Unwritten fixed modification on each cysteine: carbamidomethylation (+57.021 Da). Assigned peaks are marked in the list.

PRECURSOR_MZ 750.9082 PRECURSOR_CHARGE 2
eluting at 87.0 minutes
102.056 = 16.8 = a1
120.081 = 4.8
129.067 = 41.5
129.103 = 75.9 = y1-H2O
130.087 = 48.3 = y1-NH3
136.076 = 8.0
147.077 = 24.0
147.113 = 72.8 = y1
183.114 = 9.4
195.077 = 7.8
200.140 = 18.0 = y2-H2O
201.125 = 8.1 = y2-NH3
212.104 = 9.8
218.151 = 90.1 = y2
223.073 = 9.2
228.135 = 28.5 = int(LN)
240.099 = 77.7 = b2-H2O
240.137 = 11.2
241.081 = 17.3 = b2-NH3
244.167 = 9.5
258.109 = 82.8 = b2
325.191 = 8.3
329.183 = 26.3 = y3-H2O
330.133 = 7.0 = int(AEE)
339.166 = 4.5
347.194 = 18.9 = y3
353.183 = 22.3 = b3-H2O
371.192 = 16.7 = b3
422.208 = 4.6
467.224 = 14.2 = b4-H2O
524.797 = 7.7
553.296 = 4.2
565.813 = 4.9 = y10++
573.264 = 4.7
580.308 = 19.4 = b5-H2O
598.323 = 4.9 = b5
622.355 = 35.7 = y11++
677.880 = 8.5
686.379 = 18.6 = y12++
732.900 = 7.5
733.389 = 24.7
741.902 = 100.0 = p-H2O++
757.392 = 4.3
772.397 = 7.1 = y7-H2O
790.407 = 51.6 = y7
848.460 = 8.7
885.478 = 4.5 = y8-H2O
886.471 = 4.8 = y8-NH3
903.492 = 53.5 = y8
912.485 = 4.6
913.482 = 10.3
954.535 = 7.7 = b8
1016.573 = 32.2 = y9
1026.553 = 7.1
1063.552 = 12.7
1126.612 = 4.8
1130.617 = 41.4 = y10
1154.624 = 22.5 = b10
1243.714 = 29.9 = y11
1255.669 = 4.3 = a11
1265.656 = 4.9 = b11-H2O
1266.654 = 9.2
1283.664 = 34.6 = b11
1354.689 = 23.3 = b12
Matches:
1. EQLNLLSRAEEAK, 99%
Molecular formula: C63H109N19O23
Calculated monoisotopic mass: 1499.7944 Da
Share of listed intensity explained: 81%
Bond coverage: 10 of 12
Source protein: Golgin subfamily B member 1 (GOLGB1, Q14789)
Protein's organism: Homo sapiens
Precursor neutral mass: 1499.802 Da
Order taken from the database: S7-R8, A9-E10

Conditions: Organism(s): Homo sapiens. Proteolysis: trypsin. Fragmentation was done with HCD.